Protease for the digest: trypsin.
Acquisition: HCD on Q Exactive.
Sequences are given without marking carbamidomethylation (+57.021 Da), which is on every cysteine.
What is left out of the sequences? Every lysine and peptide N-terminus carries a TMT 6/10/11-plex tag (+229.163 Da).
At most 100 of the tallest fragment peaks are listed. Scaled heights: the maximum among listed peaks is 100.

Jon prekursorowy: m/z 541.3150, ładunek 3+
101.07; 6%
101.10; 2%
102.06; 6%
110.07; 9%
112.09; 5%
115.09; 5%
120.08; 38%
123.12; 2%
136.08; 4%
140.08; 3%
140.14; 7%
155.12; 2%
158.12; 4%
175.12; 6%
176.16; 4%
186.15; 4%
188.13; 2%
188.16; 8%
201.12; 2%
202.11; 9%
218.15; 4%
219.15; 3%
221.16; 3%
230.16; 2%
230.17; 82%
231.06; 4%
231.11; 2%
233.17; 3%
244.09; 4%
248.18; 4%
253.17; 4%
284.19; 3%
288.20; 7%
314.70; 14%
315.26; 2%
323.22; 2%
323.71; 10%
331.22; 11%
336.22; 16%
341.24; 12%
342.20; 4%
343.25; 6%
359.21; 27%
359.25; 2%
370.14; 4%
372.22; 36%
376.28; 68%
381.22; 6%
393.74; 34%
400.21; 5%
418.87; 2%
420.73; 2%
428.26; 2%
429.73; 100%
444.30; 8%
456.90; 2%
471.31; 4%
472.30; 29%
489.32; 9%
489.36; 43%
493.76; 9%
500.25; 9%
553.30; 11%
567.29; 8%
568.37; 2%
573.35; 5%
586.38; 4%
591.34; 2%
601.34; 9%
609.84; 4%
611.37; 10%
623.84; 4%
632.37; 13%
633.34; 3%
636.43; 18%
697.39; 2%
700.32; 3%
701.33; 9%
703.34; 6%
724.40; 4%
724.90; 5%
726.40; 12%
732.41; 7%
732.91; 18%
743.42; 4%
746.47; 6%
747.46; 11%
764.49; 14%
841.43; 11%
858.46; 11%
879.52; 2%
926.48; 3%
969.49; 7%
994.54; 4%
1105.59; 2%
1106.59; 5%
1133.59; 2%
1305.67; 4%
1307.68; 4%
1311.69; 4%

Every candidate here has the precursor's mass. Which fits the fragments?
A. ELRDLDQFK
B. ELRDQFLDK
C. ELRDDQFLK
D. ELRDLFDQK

Option C.

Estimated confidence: secure
Assigned peaks:
m/z 101.07: imm. Q
m/z 102.06: imm. E
m/z 112.09: imm. R-NH3
m/z 120.08: imm. F
m/z 230.17: intact tag
m/z 231.06: internal DD
m/z 244.09: internal DQ
m/z 314.70: b3++
m/z 331.22: a1
m/z 359.21: b1
m/z 359.25: y1-NH3
m/z 372.22: b4++
m/z 376.28: y1
m/z 420.73: b5-H2O++
m/z 429.73: b5++
m/z 444.30: a2
m/z 472.30: b2
m/z 489.36: y2
m/z 493.76: b6++
m/z 500.25: internal LRDD
m/z 567.29: b7++
m/z 611.37: b3-NH3
m/z 623.84: b8++
m/z 632.37: y8++
m/z 636.43: y3
m/z 726.40: b4-NH3
m/z 743.42: b4
m/z 747.46: y4-NH3
m/z 764.49: y4
m/z 841.43: b5-NH3
m/z 858.46: b5
m/z 879.52: y5
m/z 969.49: b6-NH3
m/z 994.54: y6
m/z 1105.59: a7
m/z 1133.59: b7